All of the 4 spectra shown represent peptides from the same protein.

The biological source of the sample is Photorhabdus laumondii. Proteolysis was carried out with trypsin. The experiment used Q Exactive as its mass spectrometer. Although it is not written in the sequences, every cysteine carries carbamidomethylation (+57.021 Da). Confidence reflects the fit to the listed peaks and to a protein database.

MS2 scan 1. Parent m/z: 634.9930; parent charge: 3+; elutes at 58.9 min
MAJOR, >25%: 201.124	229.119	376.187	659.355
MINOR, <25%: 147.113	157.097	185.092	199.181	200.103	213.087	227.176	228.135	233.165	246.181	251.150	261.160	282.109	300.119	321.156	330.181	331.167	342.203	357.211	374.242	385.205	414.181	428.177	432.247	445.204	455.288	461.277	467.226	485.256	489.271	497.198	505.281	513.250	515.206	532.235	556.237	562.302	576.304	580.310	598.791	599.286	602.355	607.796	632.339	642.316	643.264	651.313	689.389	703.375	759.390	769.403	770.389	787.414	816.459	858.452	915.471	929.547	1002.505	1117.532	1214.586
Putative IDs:
* DIFLLSPDSGAQPGMQVK	very high, 99%
Assignments: 147.113 is y1, 157.097 is int. SP-CO, 185.092 is int. SP, 199.181 is int. LL-CO, 200.103 is int. AQ, 201.124 is a2, 213.087 is int. PD, 227.176 is int. LL, 228.135 is int. QV, 229.119 is b2, 233.165 is int. IF-CO, 246.181 is y2, 261.160 is int. IF, 282.109 is int. SPD-H2O, 300.119 is int. SPD, 330.181 is y6++, 357.211 is y3-NH3, 374.242 is y3, 376.187 is b3, 414.181 is int. QPGM, 428.177 is int. PDSGA, 461.277 is a4, 489.271 is b4, 505.281 is y4, 513.250 is int. PGMQV, 556.237 is int. PDSGAQ, 562.302 is y5, 598.791 is y12-H2O++, 599.286 is y12-NH3++, 602.355 is b5, 607.796 is y12++, 651.313 is y13++, 659.355 is y6, 689.389 is b6, 770.389 is y7-NH3, 787.414 is y7, 858.452 is y8, 915.471 is y9, 1002.505 is y10, 1117.532 is y11, 1214.586 is y12
Apparently also in the isolation window: HLSELLNMSDVVSLHVPETPSTK, 4+, precursor 634.08. Ions: 251.150 is b2, 432.247 is y4, 467.226 is b4, 580.310 is b5, 759.390 is y7

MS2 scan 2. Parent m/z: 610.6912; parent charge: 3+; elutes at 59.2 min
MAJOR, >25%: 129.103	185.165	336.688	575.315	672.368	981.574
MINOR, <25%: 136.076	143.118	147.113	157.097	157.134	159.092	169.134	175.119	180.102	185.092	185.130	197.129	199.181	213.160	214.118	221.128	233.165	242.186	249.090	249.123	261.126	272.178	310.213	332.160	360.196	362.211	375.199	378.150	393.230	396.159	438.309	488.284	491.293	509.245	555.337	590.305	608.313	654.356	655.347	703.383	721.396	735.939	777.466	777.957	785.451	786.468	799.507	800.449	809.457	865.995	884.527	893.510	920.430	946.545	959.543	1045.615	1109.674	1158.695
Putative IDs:
* VLM(+15.99)TFLKPVLPSLAER	very high, 99%
Assignments: 157.097 is int. PS-CO, 157.134 is int. LA-CO, 169.134 is int. PV-CO, 175.119 is y1, 185.092 is int. PS, 185.130 is int. LA, 185.165 is a2, 197.129 is int. PV, 213.160 is b2, 221.128 is int. TF-CO, 242.186 is int. LK, 249.090 is int. M(+15.99)T, 249.123 is int. TF, 261.126 is int. LM(+15.99), 310.213 is int. PVL, 336.688 is y6++, 360.196 is b3, 362.211 is int. TFL, 375.199 is y3, 378.150 is int. M(+15.99)TF-H2O, 393.230 is y7++, 396.159 is int. M(+15.99)TF, 438.309 is int. LKPV, 488.284 is y4, 491.293 is y9++, 509.245 is int. LM(+15.99)TF, 555.337 is y10++, 575.315 is y5, 590.305 is b5-H2O, 608.313 is b5, 654.356 is y6-H2O, 655.347 is y6-NH3, 672.368 is y6, 703.383 is b6-H2O, 721.396 is b6, 735.939 is y13++, 777.466 is y14-CH4SO++, 777.957 is y14-CH4SO++ isotope, 785.451 is y7, 800.449 is y14-H2O++, 809.457 is y14++, 865.995 is y15++, 884.527 is y8, 946.545 is b8, 981.574 is y9, 1045.615 is b9, 1109.674 is y10, 1158.695 is b10

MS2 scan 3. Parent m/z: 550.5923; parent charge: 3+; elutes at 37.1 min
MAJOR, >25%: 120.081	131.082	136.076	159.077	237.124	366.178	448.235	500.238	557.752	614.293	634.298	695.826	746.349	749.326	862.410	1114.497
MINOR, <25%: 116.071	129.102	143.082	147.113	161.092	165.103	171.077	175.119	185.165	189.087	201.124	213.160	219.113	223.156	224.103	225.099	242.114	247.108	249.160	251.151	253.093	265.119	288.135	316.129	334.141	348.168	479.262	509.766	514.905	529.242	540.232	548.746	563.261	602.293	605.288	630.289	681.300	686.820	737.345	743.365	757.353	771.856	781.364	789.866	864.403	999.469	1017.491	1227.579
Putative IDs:
* ASTYLDHLDADCLR	very high, 99%
Assignments: 131.082 is a2, 136.076 is immonium Y, 159.077 is b2, 161.092 is int. ST-CO, 171.077 is int. ST-H2O, 175.119 is y1, 189.087 is int. ST, 223.156 is int. HL-CO, 225.099 is int. DH-CO, 237.124 is int. TY-CO, 242.114 is b3-H2O, 247.108 is int. TY-H2O, 251.151 is int. HL, 253.093 is int. DH, 265.119 is int. TY, 366.178 is int. LDH, 448.235 is y3, 479.262 is int. LDHL, 500.238 is y8++, 529.242 is int. YLDH, 548.746 is y9-H2O++, 557.752 is y9++, 563.261 is y4, 605.288 is y10-H2O++, 614.293 is y10++, 634.298 is y5, 686.820 is y11-H2O++, 695.826 is y11++, 737.345 is y12-H2O++, 746.349 is y12++, 749.326 is y6, 789.866 is y13++, 862.410 is y7, 999.469 is y8, 1114.497 is y9, 1227.579 is y10

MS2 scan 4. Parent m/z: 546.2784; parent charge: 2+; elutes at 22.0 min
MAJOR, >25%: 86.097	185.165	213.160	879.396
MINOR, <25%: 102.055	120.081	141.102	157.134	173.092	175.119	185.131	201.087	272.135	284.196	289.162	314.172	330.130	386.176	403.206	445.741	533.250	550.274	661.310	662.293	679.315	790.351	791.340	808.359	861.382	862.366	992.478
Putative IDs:
* VIAEEFNNR	very high, 99%
Assignments: 86.097 is immonium L/I, 102.055 is immonium E, 120.081 is immonium F, 157.134 is int. IA-CO, 173.092 is int. AE-CO, 175.119 is y1, 185.131 is int. IA, 185.165 is a2, 201.087 is int. AE, 213.160 is b2, 272.135 is y2-NH3, 284.196 is b3, 289.162 is y2, 314.172 is int. IAE, 330.130 is int. AEE, 386.176 is y3-NH3, 403.206 is y3, 533.250 is y4-NH3, 550.274 is y4, 661.310 is y5-H2O, 662.293 is y5-NH3, 679.315 is y5, 790.351 is y6-H2O, 808.359 is y6, 861.382 is y7-H2O, 862.366 is y7-NH3, 879.396 is y7, 992.478 is y8

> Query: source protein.
Methionine--tRNA ligase (metG, Q7N6J6).

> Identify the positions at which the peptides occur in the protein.
ASTYLDHLDADCLR (343-356), VIAEEFNNR (427-435), VLMTFLKPVLPSLAER (486-501), DIFLLSPDSGAQPGMQVK (658-675).

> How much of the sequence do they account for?
8% of the sequence (57 out of 675 residues).